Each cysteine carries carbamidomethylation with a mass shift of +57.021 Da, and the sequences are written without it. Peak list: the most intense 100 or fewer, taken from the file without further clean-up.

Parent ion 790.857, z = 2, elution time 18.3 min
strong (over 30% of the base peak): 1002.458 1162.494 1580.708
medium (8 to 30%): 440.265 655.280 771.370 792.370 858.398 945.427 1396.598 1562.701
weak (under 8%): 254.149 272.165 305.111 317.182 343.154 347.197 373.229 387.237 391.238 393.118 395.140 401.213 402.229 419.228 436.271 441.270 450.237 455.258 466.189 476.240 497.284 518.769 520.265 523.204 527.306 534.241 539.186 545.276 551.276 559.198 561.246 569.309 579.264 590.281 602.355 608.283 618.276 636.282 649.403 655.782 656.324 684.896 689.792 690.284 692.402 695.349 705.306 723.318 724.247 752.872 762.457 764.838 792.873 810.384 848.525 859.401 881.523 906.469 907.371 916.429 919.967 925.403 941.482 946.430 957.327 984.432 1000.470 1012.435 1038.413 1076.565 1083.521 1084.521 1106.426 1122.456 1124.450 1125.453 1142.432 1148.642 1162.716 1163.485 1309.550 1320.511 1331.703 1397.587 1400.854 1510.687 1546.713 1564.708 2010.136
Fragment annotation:
* 440.265 = y4
* 569.309 = y5
* 656.324 = y6
* 771.370 = y7
* 858.398 = y8
* 945.427 = y9
* 1002.458 = y10
* 1162.494 = y11
* 655.280 = y12++
* 1396.598 = y13
* 272.165 = b3
* 419.228 = b4
* 579.264 = b5
* 636.282 = b6
* 723.318 = b7
* 1309.550 = b13
* 984.432 = y10-H2O
* 689.792 = y13-H2O++
* 690.284 = y13-NH3++
* 254.149 = b3-H2O
* 401.213 = b4-H2O
* 561.246 = b5-H2O
* 618.276 = b6-H2O
* 705.306 = b7-H2O
* 907.371 = b9-H2O
* 391.238 = a4
* 1580.708 = p
* 395.140 = internal-SFC
* 441.270 = y4 isotope
* 655.782 = y12++ isotope
* 859.401 = y8 isotope
* 946.430 = y9 isotope
Putative peptide: ALSFCGSSDSEPAPR
ID confidence: 0.99
Bond coverage: 11 of 14 | Residues the ladder does not order: A1-L2, P12-A13, P14-R15

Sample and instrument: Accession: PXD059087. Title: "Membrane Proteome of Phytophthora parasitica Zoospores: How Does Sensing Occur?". The sample material stems from Phytophthora nicotianae. Sample conditions: material: zoospore flagella membrane fraction; time: zoospore stage; medium: V8 liquid medium, then 2% water agar for 7 days, zoospores released in water; extract: membrane-enriched (Mem-PER), SDS-PAGE gel band in-gel tryptic digest. Cleaved with trypsin. Measurements were performed with timsTOF Pro as the instrument.